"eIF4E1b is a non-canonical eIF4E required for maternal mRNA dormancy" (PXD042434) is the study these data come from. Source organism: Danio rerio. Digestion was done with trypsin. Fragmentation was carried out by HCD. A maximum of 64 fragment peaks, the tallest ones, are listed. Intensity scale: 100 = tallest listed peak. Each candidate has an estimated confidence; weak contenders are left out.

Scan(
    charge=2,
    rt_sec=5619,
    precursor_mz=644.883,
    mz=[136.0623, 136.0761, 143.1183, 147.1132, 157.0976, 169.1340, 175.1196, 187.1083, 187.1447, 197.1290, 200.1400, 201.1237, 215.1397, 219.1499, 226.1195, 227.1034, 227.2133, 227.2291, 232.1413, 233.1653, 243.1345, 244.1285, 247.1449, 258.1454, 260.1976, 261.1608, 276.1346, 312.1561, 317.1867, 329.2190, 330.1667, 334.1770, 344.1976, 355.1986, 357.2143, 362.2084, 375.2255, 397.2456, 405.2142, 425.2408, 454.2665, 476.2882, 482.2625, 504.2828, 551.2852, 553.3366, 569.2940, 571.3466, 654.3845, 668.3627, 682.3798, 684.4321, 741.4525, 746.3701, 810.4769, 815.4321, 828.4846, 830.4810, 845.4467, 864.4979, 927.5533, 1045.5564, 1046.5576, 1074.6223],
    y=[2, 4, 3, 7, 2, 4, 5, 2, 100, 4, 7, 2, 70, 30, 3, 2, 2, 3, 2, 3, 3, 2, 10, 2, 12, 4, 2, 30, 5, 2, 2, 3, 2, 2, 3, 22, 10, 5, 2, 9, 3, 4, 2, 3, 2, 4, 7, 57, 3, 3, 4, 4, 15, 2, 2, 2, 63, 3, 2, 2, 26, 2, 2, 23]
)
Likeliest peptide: TLFVSGLPVDIK
Confidence: very strong
Calculated mass: 1287.7438 Da; Intensity explained: 83%; Bond coverage: 9 of 11; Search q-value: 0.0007; From protein: RNA-binding protein, mRNA-processing factor 2a (rbpms2a, Q6DH13); Position in protein: 21-32; Order not shown by the fragments: T1-L2, P8-V9
Annotated peaks:
147.1132 y1
260.1976 y2
375.2255 y3
571.3466 y5
684.4321 y6
741.4525 y7
828.4846 y8
927.5533 y9
1074.6223 y10
215.1397 b2
362.2084 b3
357.2143 y3-H2O
553.3366 y5-H2O
810.4769 y8-H2O
197.1290 b2-H2O
344.1976 b3-H2O
187.1447 a2
187.1083 int VS
219.1499 int FV-CO
226.1195 int VSG-H2O
233.1653 int LF-CO
244.1285 int VSG
247.1449 int FV
258.1454 int SGL
261.1608 int LF
312.1561 int PVD
334.1770 int FVS
355.1986 int SGLP
425.2408 int LPVD